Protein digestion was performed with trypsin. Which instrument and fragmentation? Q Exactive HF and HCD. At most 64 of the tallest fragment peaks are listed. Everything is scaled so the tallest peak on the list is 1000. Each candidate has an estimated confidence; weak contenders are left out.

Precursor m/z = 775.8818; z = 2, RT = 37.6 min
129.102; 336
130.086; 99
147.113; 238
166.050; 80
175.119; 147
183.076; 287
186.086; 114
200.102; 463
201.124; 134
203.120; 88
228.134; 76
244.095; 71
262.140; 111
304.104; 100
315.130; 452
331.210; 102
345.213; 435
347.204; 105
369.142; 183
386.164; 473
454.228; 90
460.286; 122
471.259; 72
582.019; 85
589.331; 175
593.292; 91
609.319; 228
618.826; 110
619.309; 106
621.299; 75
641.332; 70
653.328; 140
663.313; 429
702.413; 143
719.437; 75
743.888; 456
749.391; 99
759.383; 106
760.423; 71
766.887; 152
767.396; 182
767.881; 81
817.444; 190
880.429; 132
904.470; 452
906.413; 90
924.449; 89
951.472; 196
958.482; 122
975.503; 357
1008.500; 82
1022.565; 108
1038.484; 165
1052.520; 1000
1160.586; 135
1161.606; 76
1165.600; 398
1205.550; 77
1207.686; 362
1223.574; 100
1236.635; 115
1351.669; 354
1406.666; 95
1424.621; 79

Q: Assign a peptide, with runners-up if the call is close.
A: AQDAITAMRPYADK
Reliability: secure

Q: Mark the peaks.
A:
y1-H2O: 129.102
y1-NH3: 130.086
y1: 147.113
b2-NH3: 183.076
b2: 200.102
int. QD: 244.095
y2: 262.140
b3: 315.130
b4-NH3: 369.142
b4: 386.164
y5: 593.292
y11++: 618.826
b7-H2O: 653.328
y6: 749.391
precursor-H2O++: 766.887
y7: 880.429
y8: 951.472
b9: 958.482
b10-NH3: 1038.484
y9: 1052.520
y10: 1165.600
y11: 1236.635
y12: 1351.669
Another precursor seems to contribute: VMIHQPM[Oxidation]GGAQGQASDIEITAR, 3+, precursor 776.05. Ions: y1 175.119, y3 347.204, y4 460.286, y5 589.331, b5 609.319, y6 702.413, y7 817.444, y8 904.470, y9 975.503, y11 1160.586